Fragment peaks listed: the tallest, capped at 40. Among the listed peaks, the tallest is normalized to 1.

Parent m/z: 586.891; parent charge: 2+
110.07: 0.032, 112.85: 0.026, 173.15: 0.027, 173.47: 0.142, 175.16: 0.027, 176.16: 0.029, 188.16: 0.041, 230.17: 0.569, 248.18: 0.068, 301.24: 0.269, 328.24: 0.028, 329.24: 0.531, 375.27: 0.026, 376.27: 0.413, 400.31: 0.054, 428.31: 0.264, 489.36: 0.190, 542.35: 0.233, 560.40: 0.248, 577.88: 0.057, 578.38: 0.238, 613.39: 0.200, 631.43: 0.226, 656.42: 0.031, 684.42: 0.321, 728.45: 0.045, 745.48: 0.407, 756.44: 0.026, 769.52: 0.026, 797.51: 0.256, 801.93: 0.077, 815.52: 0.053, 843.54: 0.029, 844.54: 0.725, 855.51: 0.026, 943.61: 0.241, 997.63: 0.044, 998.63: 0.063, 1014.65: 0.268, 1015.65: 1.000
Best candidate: (tmt)-VVNAAIK(tmt) (0.85); (tmt)-VVNAALK(tmt) (0.15)
Mass alone cannot separate the I and L versions.
Modified residues: a TMT 6/10/11-plex tag on the N-terminus and a TMT 6/10/11-plex tag on K7 | Formula: C48[13C]8H99N11[15N]2O13 | Explained intensity: 70% | Measured neutral mass: 1171.767 Da | Order not fixed by the main ion series: none
Peak labels (top candidate): cleaved tag (230.17), a1 (301.24), b1 (329.24), y1 (376.27), a2 (400.31), b2 (428.31), y2 (489.36), b3 (542.35), y3 (560.40), prec-18^2+ (577.88), prec-17^2+ (578.38), b4 (613.39), y4 (631.43), a5 (656.42), b5 (684.42), y5-17 (728.45), y5 (745.48), a6 (769.52), b6 (797.51), y6 (844.54)

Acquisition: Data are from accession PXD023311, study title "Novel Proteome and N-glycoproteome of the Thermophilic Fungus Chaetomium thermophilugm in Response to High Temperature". The specimen is from Thermochaetoides thermophila. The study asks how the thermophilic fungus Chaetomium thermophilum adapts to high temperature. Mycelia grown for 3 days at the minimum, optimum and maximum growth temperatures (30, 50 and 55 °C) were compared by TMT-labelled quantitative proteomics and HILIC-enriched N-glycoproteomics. Conditions of this sample: strain: CGMCC 3.17990; material: mycelium; medium: CCM medium; time: 3 days growth; temperature: 30, 50 and 55 °C mixed in one TMT set; fraction: 3. Proteins were digested with trypsin. Recorded with HCD fragmentation (instrument: Q Exactive Plus).